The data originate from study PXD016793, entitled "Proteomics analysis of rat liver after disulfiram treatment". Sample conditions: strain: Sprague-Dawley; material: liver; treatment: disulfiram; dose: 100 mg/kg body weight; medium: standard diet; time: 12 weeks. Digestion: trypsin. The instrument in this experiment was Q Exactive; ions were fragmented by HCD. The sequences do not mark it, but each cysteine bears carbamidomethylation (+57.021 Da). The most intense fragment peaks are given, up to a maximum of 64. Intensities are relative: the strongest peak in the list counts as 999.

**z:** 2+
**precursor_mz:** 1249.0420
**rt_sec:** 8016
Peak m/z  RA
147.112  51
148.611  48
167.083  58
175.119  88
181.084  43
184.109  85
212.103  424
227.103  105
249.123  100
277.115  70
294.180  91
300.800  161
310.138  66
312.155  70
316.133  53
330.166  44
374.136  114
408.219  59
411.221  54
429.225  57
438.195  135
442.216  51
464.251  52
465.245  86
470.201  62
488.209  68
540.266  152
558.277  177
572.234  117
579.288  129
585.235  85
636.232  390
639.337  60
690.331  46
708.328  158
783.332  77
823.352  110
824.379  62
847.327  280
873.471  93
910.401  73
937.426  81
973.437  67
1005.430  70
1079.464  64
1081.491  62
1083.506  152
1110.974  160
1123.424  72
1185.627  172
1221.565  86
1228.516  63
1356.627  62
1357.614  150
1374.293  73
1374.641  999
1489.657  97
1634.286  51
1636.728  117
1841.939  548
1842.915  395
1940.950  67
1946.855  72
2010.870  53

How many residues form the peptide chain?
It contains 21 residues.

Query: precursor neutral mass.
2496.069 Da. Working: subtract the proton mass 1.00728 from the m/z, then multiply by 2.

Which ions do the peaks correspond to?
y1 147.112
a2 249.123
b2 277.115
y2 294.180
int. PEM[Oxidation] 374.136
y3 408.219
int. PNPE 438.195
y4 465.245
b4-H2O 470.201
b4 488.209
y5 579.288
int. PEM[Oxidation]FD 636.232
y6-H2O 690.331
y6 708.328
y7 823.352
y17-CH4SO++ 973.437
y17++ 1005.430
y9 1083.506
y19++ 1110.974
b9 1123.424
y12-H2O 1356.627
y12-NH3 1357.614
y12 1374.641
y13 1489.657
y14 1636.728

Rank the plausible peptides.
1) EFPNPEM[Oxidation]FDPGHFLDENGNFK (confidence 0.99)

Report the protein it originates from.
Cytochrome P450 2C7 (Cyp2c7, P05179), residues 400 to 420; the same sequence is also encoded elsewhere (other genes: 8).